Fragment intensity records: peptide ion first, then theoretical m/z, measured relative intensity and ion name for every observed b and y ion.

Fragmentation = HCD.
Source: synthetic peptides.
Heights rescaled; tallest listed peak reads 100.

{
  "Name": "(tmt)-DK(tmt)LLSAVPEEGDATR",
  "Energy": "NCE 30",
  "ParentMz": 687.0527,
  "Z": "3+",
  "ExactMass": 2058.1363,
  "peak_list": {"175.119": [17, "y(1)"], "276.167": [2, "y(2)"], "345.197": [10, "b(1)"], "347.204": [45, "y(3)"], "351.731": [8, "b(2)++"], "408.273": [20, "b(3)++"], "437.699": [28, "y(8)++"], "462.231": [1, "y(4)"], "464.815": [37, "b(4)++"], "487.233": [2, "y(9)++"], "508.331": [38, "b(5)++"], "519.252": [13, "y(5)"], "543.850": [97, "b(6)++"], "593.384": [100, "b(7)++"], "648.295": [13, "y(6)"], "706.432": [5, "b(9)++"], "770.953": [3, "b(10)++"], "777.337": [5, "y(7)"], "815.539": [1, "b(3)"], "856.977": [7, "b(12)++"], "857.980": [8, "y(14)++"], "874.390": [49, "y(8)"], "892.496": [1, "b(13)++"], "928.623": [2, "b(4)"], "943.020": [2, "b(14)++"], "973.458": [4, "y(9)"], "1015.655": [1, "b(5)"], "1044.496": [3, "y(10)"], "1086.692": [5, "b(6)"], "1131.528": [6, "y(11)"], "1185.761": [6, "b(7)"], "1244.612": [2, "y(12)"]}
}

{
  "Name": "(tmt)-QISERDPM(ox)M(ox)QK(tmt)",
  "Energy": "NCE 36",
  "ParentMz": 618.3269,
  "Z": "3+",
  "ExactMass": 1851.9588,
  "peak_list": {"326.189": [2, "y(3)++"], "358.229": [19, "b(1)"], "376.276": [17, "y(1)"], "399.706": [1, "y(4)++"], "422.248": [11, "b(5)++"], "448.233": [8, "y(5)++"], "471.313": [11, "b(2)"], "479.761": [100, "b(6)++"], "504.334": [14, "y(2)"], "558.345": [6, "b(3)"], "583.797": [2, "y(7)++"], "601.805": [2, "b(8)++"], "651.370": [8, "y(3)"], "687.387": [11, "b(4)"], "691.834": [2, "y(9)++"], "798.405": [4, "y(4)"], "895.458": [5, "y(5)"], "958.516": [7, "b(6)"], "1477.698": [1, "b(10)"]}
}

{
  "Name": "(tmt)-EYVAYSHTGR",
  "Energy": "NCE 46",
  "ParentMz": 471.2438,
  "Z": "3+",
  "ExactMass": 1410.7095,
  "peak_list": {"175.119": [47, "y(1)"], "232.140": [14, "y(2)"], "235.627": [6, "y(4)++"], "333.188": [27, "y(3)"], "359.213": [95, "b(1)"], "470.247": [11, "y(4)"], "522.276": [100, "b(2)"], "557.279": [17, "y(5)"], "621.345": [42, "b(3)"], "692.382": [17, "b(4)"], "720.342": [6, "y(6)"], "791.379": [4, "y(7)"]}
}

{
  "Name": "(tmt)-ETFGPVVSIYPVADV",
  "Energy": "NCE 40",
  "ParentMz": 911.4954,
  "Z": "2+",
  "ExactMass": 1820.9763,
  "peak_list": {"118.086": [3, "y(1)"], "233.113": [4, "y(2)"], "304.150": [4, "y(3)"], "359.213": [16, "b(1)"], "403.219": [2, "y(4)"], "460.260": [22, "b(2)"], "500.271": [17, "y(5)"], "607.329": [26, "b(3)"], "663.335": [7, "y(6)"], "664.350": [100, "b(4)"], "761.403": [9, "b(5)"], "860.472": [60, "b(6)"], "959.540": [25, "b(7)"], "1046.572": [33, "b(8)"], "1159.656": [7, "b(9)"], "1322.719": [2, "b(10)"]}
}

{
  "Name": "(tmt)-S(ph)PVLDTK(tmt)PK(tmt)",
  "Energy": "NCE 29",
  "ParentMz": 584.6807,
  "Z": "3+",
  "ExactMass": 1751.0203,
  "peak_list": {"376.276": [5, "y(1)"], "397.169": [55, "b(1)"], "415.797": [3, "y(3)++"], "466.321": [99, "y(4)++"], "473.328": [23, "y(2)"], "523.834": [8, "y(5)++"], "580.376": [13, "y(6)++"], "593.290": [3, "b(3)"], "629.910": [2, "y(7)++"], "640.357": [6, "b(7)++"], "678.437": [100, "y(8)++"], "706.374": [2, "b(4)"], "821.401": [15, "b(5)"]}
}